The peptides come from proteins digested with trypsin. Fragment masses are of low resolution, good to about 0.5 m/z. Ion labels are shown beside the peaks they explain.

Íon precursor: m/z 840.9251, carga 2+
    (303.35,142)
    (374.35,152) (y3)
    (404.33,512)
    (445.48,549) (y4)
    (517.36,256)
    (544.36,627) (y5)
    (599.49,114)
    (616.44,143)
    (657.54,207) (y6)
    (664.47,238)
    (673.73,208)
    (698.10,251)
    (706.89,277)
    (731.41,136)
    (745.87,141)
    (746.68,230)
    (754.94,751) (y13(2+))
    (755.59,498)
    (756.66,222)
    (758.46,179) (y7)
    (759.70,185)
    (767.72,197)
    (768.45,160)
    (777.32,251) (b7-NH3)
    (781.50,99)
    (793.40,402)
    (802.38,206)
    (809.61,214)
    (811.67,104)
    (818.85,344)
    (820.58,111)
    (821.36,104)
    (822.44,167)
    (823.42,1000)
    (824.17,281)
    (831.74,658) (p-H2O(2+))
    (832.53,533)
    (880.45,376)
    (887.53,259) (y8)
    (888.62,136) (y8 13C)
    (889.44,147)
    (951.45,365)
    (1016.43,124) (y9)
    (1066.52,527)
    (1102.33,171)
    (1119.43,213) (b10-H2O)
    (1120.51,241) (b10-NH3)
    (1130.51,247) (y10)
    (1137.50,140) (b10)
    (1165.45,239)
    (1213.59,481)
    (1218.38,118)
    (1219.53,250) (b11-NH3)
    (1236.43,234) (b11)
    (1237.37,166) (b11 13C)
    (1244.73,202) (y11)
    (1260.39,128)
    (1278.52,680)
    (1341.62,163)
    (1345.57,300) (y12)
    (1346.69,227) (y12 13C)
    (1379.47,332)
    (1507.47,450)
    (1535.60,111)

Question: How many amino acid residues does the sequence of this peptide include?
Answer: 15 residues.

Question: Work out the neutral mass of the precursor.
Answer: Applying (m/z − 1.00728) × 2 yields 1679.836 Da.

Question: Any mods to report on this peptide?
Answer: Negative.

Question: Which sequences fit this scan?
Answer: TAYTNNEETIVANIK
Probability correct: 99%
Other contenders: none

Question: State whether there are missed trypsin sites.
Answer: Count: 0.

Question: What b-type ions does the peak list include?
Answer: b10 and b11.

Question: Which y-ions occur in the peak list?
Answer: y3, y4, y5, y6, y7, y8, y9, y10, y11, y12 and y13.

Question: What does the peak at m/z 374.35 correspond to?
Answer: m/z 374.35 is assigned as y3, that is, the last 3 residues (NIK), charge 1+.